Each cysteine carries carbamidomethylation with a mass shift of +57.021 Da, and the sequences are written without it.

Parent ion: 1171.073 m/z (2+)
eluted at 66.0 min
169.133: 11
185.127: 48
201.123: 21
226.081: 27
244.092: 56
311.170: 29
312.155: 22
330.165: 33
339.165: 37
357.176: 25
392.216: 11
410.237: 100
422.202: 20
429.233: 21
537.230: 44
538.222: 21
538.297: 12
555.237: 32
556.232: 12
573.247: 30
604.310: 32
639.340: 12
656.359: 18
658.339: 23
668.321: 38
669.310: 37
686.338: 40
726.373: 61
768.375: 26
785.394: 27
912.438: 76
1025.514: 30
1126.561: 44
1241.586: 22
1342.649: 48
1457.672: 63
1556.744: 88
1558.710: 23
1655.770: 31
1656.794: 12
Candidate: ENLTDLVVDTDTLGESTQPQR(+10) (0.99)
Modified residues: a heavy SILAC label on R21 | Share of listed intensity explained: 80% | Bond coverage: 16 of 20 | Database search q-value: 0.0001 | Measured neutral mass: 2340.131 Da
Peak assignments:
169.133: 11 n/a
185.127: 48 y1
201.123: 21 n/a
226.081: 27 b2-H2O
244.092: 56 b2
311.170: 29 n/a
312.155: 22 internal LTD-H2O
330.165: 33 internal LTD
339.165: 37 b3-H2O
357.176: 25 b3
392.216: 11 n/a
410.237: 100 y3
422.202: 20 n/a
429.233: 21 internal TDLV
537.230: 44 n/a
538.222: 21 n/a
538.297: 12 y4
555.237: 32 b5-H2O
556.232: 12 b5-NH3
573.247: 30 b5
604.310: 32 n/a
639.340: 12 y5
656.359: 18 n/a
658.339: 23 a6
668.321: 38 b6-H2O
669.310: 37 b6-NH3
686.338: 40 b6
726.373: 61 y6
768.375: 26 b7-NH3
785.394: 27 b7
912.438: 76 y8
1025.514: 30 y9
1126.561: 44 y10
1241.586: 22 y11
1342.649: 48 y12
1457.672: 63 y13
1556.744: 88 y14
1558.710: 23 n/a
1655.770: 31 n/a
1656.794: 12 n/a

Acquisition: The biological source of the sample is Homo sapiens. Experimental condition: strain: HEK293T; material: nuclear extract pull-down; extract: mononucleosome pull-down, in-gel digest; bait: H2AK119ub1 mononucleosome and unmodified H2A mononucleosome mixed. Digestion enzyme: trypsin. Instrument: Q Exactive (fragmentation by HCD).